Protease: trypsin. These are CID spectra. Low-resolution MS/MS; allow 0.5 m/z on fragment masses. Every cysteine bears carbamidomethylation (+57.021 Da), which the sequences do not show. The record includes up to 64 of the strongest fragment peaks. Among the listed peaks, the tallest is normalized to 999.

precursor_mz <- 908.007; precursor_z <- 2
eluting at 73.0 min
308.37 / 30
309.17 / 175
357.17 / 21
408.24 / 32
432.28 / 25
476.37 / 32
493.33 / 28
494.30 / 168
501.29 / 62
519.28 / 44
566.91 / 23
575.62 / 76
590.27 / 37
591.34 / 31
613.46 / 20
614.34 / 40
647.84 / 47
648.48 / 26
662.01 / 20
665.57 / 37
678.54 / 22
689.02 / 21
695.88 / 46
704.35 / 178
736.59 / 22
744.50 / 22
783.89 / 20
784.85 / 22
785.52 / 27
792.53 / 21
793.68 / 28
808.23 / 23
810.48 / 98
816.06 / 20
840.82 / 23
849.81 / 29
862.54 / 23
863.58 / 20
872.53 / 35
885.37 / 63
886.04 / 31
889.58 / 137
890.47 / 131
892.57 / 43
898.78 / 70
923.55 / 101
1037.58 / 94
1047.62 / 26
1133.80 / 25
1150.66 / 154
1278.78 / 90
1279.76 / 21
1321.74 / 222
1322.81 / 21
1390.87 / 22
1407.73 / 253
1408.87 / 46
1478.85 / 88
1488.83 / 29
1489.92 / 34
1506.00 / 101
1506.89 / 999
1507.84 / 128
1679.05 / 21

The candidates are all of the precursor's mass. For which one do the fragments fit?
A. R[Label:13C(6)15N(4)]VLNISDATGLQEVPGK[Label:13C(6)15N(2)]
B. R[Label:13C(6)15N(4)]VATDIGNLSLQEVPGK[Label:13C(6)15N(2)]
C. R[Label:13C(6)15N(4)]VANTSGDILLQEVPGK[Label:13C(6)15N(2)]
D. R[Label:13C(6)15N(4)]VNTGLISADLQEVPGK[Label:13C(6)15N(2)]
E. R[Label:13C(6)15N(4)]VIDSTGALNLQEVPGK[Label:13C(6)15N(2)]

The answer is E, R[Label:13C(6)15N(4)]VIDSTGALNLQEVPGK[Label:13C(6)15N(2)].

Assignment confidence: 99%
Peak identities:
1506.89,b14
1407.73,b13
1321.74,y13
704.35,b13++
309.17,y3
494.30,b4
1150.66,b11
1507.84,b14 isotope
923.55,b9
810.48,b8
1037.58,b10
1278.78,b12
1478.85,a14
1408.87,b13 isotope
892.57,y8
1489.92,b14-NH3
408.24,y4
476.37,b4-H2O
1488.83,b14-H2O
1390.87,b13-NH3
792.53,b8-H2O
1279.76,b12 isotope
1322.81,y13 isotope